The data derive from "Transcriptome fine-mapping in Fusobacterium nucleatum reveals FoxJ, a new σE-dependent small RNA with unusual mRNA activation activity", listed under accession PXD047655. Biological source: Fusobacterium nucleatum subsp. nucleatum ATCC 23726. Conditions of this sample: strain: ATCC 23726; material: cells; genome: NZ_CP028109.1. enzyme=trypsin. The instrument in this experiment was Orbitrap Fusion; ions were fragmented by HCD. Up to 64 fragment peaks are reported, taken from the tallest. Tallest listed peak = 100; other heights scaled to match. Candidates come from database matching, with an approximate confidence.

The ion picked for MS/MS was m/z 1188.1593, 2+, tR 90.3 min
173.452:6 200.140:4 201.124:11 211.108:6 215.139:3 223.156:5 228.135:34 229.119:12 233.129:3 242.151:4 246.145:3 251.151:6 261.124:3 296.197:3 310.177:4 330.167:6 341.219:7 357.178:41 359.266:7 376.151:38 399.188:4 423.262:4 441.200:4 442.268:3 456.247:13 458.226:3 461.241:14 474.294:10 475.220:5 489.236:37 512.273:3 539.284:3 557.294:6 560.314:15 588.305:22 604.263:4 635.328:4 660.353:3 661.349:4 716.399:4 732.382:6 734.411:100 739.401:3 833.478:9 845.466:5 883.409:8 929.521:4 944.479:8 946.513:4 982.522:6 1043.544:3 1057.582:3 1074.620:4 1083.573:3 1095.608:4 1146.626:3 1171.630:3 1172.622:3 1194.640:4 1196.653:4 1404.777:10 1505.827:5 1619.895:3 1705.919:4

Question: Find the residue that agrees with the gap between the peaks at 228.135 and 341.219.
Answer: Observed 113.084, residue mass 113.084, matched to leucine or isoleucine (L/I).

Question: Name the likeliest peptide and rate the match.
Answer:
#1 VQITDLSITPLHQANAIHIYK (0.99)

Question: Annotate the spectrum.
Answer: a2+ = 200.140 | b2-NH3+ = 211.108 | b2+ = 228.135 | y2+ = 310.177 | int. ITD = 330.167 | b3+ = 341.219 | y3+ = 423.262 | b4+ = 442.268 | int. QITD = 458.226 | b5-H2O+ = 539.284 | b5+ = 557.294 | b7-H2O+ = 739.401 | y8+ = 929.521 | y9+ = 1057.582 | y10+ = 1194.640 | y12+ = 1404.777 | y13+ = 1505.827

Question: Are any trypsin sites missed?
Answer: Zero missed sites.

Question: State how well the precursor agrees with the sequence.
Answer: Calculated m/z: 1188.1577; error: +1.3 ppm.

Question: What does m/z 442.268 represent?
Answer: m/z 442.268 is b4+: the first 4 residues (VQIT), charge 1+.

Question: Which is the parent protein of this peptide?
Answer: Oxidoreductase, short chain dehydrogenase/reductase family protein (sdh2, D5RB91), residues 238 to 258.